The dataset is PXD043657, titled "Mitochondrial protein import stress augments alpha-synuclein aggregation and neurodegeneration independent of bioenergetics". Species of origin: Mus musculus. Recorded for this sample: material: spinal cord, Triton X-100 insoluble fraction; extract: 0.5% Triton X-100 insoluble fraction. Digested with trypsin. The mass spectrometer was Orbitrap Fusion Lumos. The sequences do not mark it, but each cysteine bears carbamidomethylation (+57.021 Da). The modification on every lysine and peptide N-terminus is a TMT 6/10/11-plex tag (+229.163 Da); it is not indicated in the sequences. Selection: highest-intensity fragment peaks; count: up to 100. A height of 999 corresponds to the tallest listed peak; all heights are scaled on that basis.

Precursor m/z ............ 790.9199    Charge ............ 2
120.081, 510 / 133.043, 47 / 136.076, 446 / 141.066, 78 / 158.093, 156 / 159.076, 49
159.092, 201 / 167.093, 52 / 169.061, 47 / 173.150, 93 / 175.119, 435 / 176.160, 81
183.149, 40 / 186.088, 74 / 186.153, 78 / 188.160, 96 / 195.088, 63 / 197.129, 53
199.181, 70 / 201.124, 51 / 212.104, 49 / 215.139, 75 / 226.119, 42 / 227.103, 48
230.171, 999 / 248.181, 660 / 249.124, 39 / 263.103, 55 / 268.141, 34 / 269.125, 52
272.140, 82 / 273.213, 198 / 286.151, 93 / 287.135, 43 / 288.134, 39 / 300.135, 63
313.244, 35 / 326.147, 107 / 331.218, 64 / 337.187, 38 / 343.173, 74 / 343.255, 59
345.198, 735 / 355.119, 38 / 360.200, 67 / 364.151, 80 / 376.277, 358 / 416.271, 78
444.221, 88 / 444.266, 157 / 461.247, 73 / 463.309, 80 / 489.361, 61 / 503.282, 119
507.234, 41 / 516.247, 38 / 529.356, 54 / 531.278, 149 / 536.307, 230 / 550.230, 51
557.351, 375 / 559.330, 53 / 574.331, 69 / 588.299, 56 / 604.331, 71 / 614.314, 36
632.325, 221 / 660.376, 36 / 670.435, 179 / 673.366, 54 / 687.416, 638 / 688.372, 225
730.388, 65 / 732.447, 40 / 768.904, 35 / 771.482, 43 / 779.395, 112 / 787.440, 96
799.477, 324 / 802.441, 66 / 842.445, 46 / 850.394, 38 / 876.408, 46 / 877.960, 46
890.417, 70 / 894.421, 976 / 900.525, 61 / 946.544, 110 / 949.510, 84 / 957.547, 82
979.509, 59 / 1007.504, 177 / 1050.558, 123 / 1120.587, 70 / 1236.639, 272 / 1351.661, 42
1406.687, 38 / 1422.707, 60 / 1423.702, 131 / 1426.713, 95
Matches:
  DWTFDLLTGQR (0.99)
Mods: only the fixed ones
Monoisotopic mass: 1579.8197 Da
Mass error: +3.5 ppm
Cleavages seen: 9 of 10
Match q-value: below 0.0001
Fragment ions:
175.119 y1
360.200 y3
461.247 y4
574.331 y5
687.416 y6
802.441 y7
949.510 y8
1050.558 y9
1236.639 y10
345.198 b1
531.278 b2
632.325 b3
779.395 b4
894.421 b5
1007.504 b6
1120.587 b7
158.093 y1-NH3
286.151 y2-NH3
343.173 y3-NH3
444.221 y4-NH3
614.314 b3-H2O
876.408 b5-H2O
503.282 a2
604.331 a3
979.509 a6
141.066 internal TG-H2O
159.076 internal TG
186.088 internal GQ
197.129 internal LT-H2O
215.139 internal LT
249.124 internal TF
263.103 internal FD
269.125 internal TGQ-H2O
287.135 internal TGQ
288.134 internal WT
364.151 internal TFD
550.230 internal WTFD
120.081 Imm-F
159.092 Imm-W
230.171 cleaved tag